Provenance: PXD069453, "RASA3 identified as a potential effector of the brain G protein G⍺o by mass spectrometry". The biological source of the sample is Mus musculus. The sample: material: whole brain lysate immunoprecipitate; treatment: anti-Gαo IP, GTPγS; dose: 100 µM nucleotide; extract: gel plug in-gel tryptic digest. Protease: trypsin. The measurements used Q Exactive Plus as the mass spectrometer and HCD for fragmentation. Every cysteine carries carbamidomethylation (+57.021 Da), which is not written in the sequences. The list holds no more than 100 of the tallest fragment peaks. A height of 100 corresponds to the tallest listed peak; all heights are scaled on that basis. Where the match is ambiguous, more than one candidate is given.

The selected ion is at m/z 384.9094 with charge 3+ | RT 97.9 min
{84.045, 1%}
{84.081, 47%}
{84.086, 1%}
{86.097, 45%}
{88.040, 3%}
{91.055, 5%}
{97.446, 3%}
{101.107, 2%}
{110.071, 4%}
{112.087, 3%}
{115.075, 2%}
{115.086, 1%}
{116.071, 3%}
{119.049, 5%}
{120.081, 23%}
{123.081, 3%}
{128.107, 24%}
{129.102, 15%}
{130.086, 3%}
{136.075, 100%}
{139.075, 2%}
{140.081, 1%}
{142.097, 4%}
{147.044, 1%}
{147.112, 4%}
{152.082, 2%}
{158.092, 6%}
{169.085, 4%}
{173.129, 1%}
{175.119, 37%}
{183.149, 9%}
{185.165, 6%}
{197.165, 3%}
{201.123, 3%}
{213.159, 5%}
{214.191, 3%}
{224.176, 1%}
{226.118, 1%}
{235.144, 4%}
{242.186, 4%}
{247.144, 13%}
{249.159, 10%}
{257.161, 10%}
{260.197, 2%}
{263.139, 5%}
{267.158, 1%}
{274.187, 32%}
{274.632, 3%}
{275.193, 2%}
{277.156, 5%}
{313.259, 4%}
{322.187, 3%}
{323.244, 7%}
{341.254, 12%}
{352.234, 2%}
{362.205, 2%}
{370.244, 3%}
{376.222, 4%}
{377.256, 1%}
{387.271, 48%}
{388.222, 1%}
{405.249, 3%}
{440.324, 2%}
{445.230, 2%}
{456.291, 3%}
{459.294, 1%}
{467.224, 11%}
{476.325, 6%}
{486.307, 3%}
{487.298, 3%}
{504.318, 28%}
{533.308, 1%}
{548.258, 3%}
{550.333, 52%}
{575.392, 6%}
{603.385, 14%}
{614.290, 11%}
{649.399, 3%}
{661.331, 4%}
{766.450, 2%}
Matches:
1. KLVYVYLVR | 99%
Molecular formula: C57H93N13O12
Calculated monoisotopic mass: 1151.7067 Da
Mass error: -0.3 ppm
Bond coverage: 7 of 8
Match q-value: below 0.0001
Annotation:
y1 175.119
y2 274.187
y3 387.271
y4 550.333
y5 649.399
b2 242.186
b3 341.254
b4 504.318
b5 603.385
b6 766.450
y1-NH3 158.092
y2-NH3 257.161
y3-NH3 370.244
y4-NH3 533.308
y4-NH3^2 267.158
b2-H2O 224.176
b3-H2O 323.244
b4-H2O 486.307
a1 101.107
a2 214.191
a3 313.259
a4 476.325
a5 575.392
int LV-CO 185.165
int LV 213.159
int VY-CO 235.144
int YL-CO 249.159
int VY 263.139
int YL 277.156
int VYV 362.205
int LVY 376.222
immonium K-NH3 84.081
immonium L/I 86.097
immonium R-NH3 112.087
immonium Y 136.075